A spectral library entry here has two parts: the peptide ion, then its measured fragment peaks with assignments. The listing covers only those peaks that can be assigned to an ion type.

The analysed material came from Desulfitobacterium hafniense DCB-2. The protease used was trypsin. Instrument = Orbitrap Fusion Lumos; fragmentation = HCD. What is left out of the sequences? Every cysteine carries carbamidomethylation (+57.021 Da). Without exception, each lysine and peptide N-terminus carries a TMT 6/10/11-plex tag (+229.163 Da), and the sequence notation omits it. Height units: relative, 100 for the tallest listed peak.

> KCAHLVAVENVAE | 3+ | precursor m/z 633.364
BEGIN PEAKS
* 102.056 [4] immonium E
* 110.073 [3] immonium H
* 143.120 [6] int VA-CO
* 148.062 [25] y1
* 171.115 [6] int VA
* 186.126 [5] int NV-CO
* 201.089 [3] y2-H2O
* 214.121 [2] int NV
* 219.100 [19] y2
* 226.085 [5] int EN-H2O
* 229.121 [3] int VE
* 230.173 [3] tag ion
* 244.096 [4] int EN
* 343.166 [4] int VEN
* 374.238 [2] b2 2+
* 409.758 [8] b3 2+
* 414.204 [1] y4-H2O
* 478.288 [100] b4 2+
* 534.831 [68] b5 2+
* 584.366 [56] b6 2+
* 587.437 [2] b1
* 619.885 [63] b7 2+
* 669.420 [16] b8 2+
* 733.942 [14] b9 2+
* 734.443 [14] b9 2+ isotope
* 790.964 [11] b10 2+
* 791.464 [12] b10 2+ isotope
* 818.507 [3] b3
* 955.568 [3] b4
END PEAKS
Estimated confidence: 0.99

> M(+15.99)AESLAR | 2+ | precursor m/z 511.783
BEGIN PEAKS
* 112.088 [2] immonium R-NH3
* 157.110 [1] y1-H2O
* 158.094 [5] y1-NH3
* 175.120 [19] y1
* 229.131 [5] y2-NH3
* 230.172 [8] tag ion
* 246.158 [1] y2
* 359.243 [2] y3
* 384.247 [2] b2-CH4SO
* 446.275 [7] y4
* 479.783 [100] prec-CH4SO 2+
* 575.319 [3] y5
* 577.290 [1] b3
* 600.324 [14] b4-CH4SO
* 646.313 [1] b4-H2O
* 646.356 [12] y6
* 664.322 [3] b4
* 713.408 [11] b5-CH4SO
* 777.408 [1] b5
* 784.446 [5] b6-CH4SO
END PEAKS
Estimated confidence: 0.99

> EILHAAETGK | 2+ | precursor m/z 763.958
BEGIN PEAKS
* 110.072 [39] immonium H
* 230.172 [100] tag ion
* 359.216 [46] b1
* 376.279 [25] y1
* 444.306 [17] a2
* 472.302 [54] b2
* 585.386 [48] b3
* 722.448 [27] b4
* 734.430 [36] y5
* 793.481 [21] b5
* 805.470 [52] y6
* 942.525 [21] y7
END PEAKS
Estimated confidence: 0.98

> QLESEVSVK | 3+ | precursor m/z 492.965
BEGIN PEAKS
* 102.056 [19] immonium E
* 159.114 [20] int VS-CO
* 187.109 [6] int VS
* 189.088 [4] int ES-CO
* 199.073 [10] int ES-H2O
* 217.084 [9] int ES
* 230.172 [35] tag ion
* 330.237 [6] a1
* 358.232 [42] b1
* 376.279 [100] y1
* 415.225 [3] int EVSV
* 443.322 [5] a2
* 471.317 [37] b2
* 475.348 [40] y2
* 544.370 [4] y3-H2O
* 562.381 [92] y3
* 572.365 [10] a3
* 600.360 [49] b3
* 659.398 [8] a4
* 661.450 [14] y4
* 669.382 [28] b4-H2O
* 687.393 [45] b4
* 788.441 [29] a5
* 798.425 [12] b5-H2O
* 816.436 [75] b5
* 915.505 [4] b6
* 984.526 [9] b7-H2O
END PEAKS
Estimated confidence: 0.99

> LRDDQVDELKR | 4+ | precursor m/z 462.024
BEGIN PEAKS
* 102.056 [5] immonium E
* 112.088 [9] immonium R-NH3
* 158.093 [8] y1-NH3
* 175.120 [51] y1
* 230.172 [61] tag ion
* 245.078 [6] int DE
* 307.697 [26] b3 2+
* 323.237 [22] y3 2+
* 343.258 [13] b1
* 365.212 [100] b4 2+
* 387.759 [48] y4 2+
* 429.242 [23] b5 2+
* 445.273 [27] y5 2+
* 482.331 [6] b2-NH3
* 515.357 [16] y2-NH3
* 536.290 [59] b7 2+
* 550.326 [27] y7-NH3 2+
* 558.837 [20] y7 2+
* 597.361 [13] b3-NH3
* 600.812 [21] b8 2+
* 616.350 [6] y8 2+
* 673.864 [7] y9 2+
* 712.390 [13] b4-NH3
* 729.417 [8] b4
* 840.449 [13] b5-NH3
END PEAKS
Estimated confidence: 0.99